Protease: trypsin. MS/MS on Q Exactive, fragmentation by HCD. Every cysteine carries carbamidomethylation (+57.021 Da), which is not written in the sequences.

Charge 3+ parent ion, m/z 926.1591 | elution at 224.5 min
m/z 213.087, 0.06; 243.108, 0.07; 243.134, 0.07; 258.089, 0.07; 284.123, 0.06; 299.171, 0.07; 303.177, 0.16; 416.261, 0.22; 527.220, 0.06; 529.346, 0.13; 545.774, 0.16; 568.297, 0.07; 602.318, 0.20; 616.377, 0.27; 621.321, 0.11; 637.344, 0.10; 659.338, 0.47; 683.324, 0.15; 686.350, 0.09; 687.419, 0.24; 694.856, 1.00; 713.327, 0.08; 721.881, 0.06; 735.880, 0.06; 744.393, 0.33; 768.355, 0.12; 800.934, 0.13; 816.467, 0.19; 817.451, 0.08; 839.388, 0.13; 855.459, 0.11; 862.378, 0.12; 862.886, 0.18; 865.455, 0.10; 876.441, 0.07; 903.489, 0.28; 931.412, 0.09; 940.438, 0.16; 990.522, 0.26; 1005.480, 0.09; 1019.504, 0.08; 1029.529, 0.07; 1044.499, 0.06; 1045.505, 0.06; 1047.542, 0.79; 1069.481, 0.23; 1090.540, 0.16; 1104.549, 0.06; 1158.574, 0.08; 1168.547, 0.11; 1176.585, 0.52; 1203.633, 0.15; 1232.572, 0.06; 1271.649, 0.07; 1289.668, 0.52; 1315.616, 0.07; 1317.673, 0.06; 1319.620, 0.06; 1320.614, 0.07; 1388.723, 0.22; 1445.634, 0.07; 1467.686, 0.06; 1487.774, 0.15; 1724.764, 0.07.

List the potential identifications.
  DPAGWRPPAAALNAVLEGSSEASLLQR (fairly confident)

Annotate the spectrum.
213.087  b2
243.134  int. LE
284.123  b3
299.171  int. ALN
303.177  y2
416.261  y3
527.220  b5
529.346  y4
545.774  b11 2+
568.297  int. PAGWR
602.318  b12 2+
616.377  y5
659.338  b13 2+
683.324  b6
686.350  b14-NH3 2+
687.419  y6
694.856  b14 2+
721.881  y14-NH3 2+
735.880  b15-NH3 2+
744.393  b15 2+
800.934  b16 2+
855.459  y25 3+
865.455  b17 2+
903.489  y8
990.522  y9
1019.504  b10
1029.529  y10-H2O
1047.542  y10
1090.540  b11
1158.574  y11-H2O
1176.585  y11
1203.633  b12
1271.649  y12-H2O
1289.668  y12
1317.673  b13
1388.723  precursor 2+
1487.774  b15